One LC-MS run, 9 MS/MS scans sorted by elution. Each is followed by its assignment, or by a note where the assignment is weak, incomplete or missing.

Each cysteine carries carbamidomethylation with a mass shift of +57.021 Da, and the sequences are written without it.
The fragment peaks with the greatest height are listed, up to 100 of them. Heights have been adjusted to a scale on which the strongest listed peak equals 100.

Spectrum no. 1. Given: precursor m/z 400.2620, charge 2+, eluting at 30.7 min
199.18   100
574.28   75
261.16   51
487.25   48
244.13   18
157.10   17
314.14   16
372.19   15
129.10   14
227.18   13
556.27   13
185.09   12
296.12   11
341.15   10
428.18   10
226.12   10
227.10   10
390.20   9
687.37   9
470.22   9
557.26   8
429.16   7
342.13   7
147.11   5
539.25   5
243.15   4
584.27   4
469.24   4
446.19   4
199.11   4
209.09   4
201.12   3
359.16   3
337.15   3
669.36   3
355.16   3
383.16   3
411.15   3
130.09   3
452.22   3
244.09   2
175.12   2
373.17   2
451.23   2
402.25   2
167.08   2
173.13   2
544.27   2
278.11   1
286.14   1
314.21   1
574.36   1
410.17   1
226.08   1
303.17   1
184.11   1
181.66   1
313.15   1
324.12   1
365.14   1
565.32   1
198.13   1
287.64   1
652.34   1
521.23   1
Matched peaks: -
Assignment: unknown
Part of the spectrum fits: LISPENK/2 at m/z 400.73, with 147.11 = y(1) | 227.18 = b(2) | 261.16 = y(2) | 314.21 = b(3) | 390.20 = y(3) | 487.25 = y(4) | 574.28 = y(5) | 687.37 = y(6)

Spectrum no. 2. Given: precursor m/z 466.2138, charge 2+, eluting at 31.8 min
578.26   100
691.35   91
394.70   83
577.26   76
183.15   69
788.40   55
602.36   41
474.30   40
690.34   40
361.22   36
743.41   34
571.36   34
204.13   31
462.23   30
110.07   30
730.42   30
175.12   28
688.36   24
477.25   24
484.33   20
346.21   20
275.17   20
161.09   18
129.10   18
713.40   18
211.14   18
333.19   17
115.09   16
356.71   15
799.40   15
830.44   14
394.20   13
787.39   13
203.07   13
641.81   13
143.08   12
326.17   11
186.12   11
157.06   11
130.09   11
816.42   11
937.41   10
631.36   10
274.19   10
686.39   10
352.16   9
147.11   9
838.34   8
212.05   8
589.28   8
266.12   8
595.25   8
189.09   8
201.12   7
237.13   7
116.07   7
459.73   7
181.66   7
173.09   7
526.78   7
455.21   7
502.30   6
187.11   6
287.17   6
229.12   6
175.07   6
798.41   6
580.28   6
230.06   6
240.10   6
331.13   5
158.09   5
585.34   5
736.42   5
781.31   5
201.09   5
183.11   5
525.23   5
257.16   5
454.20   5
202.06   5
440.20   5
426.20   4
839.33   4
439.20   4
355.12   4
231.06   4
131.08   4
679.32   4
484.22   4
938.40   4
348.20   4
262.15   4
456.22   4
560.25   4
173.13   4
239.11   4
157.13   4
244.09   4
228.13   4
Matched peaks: -
Assignment: no confident match
Part of the spectrum fits: IDDVHQGEGVAAGK/3 at m/z 465.90, with 147.11 = y(1) | 204.13 = y(2) | 229.12 = b(2) | 275.17 = y(3) | 346.21 = y(4) | 502.30 = y(6) | 580.28 = b(5) | 688.36 = y(8) | 816.42 = y(9)

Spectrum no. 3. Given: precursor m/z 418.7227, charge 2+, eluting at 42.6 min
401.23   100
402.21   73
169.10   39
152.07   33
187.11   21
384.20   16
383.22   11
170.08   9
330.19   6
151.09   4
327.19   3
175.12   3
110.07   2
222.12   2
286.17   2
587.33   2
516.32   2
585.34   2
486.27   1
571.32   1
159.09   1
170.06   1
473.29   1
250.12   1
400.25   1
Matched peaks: -
Assignment: not identified

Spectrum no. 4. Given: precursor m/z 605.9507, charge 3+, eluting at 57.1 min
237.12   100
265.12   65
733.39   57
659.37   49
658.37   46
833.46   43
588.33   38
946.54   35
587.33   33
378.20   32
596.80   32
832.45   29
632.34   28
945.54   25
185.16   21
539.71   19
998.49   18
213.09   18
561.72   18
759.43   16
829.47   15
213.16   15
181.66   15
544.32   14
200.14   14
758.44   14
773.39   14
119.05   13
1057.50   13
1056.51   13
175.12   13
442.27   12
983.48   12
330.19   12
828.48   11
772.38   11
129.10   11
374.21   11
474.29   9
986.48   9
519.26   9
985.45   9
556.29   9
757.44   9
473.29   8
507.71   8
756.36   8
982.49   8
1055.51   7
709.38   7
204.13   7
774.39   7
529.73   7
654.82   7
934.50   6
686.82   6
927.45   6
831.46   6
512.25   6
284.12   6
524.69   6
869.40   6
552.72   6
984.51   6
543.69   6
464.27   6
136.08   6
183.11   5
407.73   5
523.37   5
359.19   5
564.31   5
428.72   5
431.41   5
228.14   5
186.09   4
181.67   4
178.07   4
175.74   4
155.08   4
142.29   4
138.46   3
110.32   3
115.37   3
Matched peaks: -
Assignment: unknown
Part of the spectrum fits: AKIESENPDAVANVQAR/3 at m/z 604.65, with 175.12 = y(1) | 200.14 = b(2) | 374.21 = y(3) | 442.27 = b(4) | 658.37 = y(6) | 757.44 = y(7) | 772.38 = b(7)

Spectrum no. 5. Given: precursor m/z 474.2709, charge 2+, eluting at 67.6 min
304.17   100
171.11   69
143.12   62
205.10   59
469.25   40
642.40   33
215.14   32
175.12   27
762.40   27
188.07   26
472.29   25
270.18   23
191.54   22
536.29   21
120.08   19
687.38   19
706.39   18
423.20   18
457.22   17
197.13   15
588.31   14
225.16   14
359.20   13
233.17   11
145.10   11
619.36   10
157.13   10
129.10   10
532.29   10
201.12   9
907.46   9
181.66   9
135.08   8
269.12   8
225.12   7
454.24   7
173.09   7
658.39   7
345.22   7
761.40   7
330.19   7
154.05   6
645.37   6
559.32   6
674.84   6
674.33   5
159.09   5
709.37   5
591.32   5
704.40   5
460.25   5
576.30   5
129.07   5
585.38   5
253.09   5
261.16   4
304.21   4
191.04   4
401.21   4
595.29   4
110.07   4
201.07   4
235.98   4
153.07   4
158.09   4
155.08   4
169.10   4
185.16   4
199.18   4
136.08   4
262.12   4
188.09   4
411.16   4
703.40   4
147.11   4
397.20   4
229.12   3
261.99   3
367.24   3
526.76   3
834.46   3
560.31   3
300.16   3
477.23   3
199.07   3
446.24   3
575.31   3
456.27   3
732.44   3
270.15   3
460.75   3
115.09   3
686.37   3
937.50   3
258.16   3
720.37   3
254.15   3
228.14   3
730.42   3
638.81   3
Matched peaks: -
Assignment: unidentified

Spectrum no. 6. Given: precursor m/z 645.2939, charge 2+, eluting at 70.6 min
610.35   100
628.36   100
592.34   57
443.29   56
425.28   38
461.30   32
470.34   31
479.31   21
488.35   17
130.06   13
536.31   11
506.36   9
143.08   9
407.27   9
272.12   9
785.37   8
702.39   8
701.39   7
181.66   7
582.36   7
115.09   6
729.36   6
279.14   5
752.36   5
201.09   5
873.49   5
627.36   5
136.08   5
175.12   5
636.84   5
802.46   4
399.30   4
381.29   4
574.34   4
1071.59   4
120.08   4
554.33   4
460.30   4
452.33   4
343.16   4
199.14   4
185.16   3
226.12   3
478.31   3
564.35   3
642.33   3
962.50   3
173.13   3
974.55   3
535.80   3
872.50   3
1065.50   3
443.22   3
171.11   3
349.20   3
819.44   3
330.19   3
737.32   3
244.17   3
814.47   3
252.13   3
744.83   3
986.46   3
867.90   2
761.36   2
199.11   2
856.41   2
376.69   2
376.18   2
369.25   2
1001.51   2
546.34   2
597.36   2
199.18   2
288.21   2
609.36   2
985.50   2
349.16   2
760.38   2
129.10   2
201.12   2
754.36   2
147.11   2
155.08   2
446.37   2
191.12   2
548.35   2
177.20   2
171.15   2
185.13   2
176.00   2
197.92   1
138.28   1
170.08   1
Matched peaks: -
Assignment: unknown

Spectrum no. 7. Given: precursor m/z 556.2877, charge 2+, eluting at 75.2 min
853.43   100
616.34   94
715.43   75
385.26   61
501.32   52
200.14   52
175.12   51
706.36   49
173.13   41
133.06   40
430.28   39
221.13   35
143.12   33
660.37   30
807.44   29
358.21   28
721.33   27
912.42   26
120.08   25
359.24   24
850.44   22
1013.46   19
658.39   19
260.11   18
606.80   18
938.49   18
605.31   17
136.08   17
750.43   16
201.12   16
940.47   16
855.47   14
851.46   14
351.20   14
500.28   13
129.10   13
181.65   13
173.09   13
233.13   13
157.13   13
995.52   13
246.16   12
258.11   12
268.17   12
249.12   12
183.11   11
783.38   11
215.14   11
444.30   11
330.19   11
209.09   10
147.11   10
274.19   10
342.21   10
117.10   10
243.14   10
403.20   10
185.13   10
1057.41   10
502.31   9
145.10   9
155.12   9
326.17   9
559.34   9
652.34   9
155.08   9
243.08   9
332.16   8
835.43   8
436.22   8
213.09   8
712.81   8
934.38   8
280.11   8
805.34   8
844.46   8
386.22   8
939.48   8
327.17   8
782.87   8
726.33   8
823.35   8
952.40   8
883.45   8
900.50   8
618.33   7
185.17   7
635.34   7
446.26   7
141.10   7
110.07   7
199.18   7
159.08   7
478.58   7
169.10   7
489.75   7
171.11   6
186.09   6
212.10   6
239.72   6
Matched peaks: -
Assignment: unassigned

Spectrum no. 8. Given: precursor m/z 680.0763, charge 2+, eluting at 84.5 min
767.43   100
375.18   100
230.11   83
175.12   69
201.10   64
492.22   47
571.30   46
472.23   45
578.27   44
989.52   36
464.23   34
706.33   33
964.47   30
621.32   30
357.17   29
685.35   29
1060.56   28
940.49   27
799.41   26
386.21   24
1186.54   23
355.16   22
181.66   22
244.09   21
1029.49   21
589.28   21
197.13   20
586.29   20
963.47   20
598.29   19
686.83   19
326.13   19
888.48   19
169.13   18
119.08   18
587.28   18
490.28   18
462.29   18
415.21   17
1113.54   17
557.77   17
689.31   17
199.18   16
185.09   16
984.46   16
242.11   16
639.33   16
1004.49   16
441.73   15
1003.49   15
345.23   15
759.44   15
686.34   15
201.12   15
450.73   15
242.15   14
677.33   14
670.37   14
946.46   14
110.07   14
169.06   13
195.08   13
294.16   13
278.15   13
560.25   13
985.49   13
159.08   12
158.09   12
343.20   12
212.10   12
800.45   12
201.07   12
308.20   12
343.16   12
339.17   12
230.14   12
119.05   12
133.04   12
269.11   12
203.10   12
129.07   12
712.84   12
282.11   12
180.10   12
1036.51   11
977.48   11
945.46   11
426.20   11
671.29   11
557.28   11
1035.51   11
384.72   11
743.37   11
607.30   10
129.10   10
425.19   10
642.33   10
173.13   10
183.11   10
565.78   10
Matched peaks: -
Assignment: unknown
Part of the spectrum fits: PEQHPPITETTTGAASNGCPVVGHMK/4 at m/z 679.83, with 278.15 = y(2) | 355.16 = b(3) | 415.21 = y(3) | 472.23 = y(4) | 492.22 = b(4) | 571.30 = y(5) | 670.37 = y(6) | 767.43 = y(7) | 799.41 = b(7) | 1029.49 = b(9)

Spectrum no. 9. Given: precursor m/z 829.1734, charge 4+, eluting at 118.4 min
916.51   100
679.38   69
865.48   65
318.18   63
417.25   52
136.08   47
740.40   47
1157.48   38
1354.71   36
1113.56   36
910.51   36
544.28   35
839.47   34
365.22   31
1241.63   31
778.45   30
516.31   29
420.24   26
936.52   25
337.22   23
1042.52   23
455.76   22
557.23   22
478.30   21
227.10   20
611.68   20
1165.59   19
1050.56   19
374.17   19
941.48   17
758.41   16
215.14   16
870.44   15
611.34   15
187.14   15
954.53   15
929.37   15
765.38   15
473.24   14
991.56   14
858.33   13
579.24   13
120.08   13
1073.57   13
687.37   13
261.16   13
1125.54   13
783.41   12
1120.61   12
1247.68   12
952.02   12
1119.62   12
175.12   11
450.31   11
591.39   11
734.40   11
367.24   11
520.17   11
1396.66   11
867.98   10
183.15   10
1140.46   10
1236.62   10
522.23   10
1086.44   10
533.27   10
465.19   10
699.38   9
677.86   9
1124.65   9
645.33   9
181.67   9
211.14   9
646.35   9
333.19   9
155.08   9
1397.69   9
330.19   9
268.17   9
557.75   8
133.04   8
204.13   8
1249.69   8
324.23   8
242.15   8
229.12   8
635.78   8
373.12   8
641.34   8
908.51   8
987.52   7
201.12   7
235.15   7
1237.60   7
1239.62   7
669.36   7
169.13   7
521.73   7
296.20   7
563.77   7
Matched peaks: -
Assignment: unidentified
Part of the spectrum fits: LTPEFVAPVVAYLCTEECADNASVYVVGGGK/4 at m/z 829.65, with 204.13 = y(2) | 215.14 = b(2) | 261.16 = y(3) | 318.18 = y(4) | 417.25 = y(5) | 516.31 = y(6) | 679.38 = y(7) | 687.37 = b(6) | 758.41 = b(7) | 778.45 = y(8) | 865.48 = y(9) | 936.52 = y(10) | 954.53 = b(9) | 1050.56 = y(11) | 1165.59 = y(12) | 1236.62 = y(13) | 1396.66 = y(14)

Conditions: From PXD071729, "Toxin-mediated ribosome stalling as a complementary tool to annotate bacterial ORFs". organism=Mycobacterium tuberculosis H37Rv. The enzyme used for digestion was trypsin. Spectra from Orbitrap Eclipse.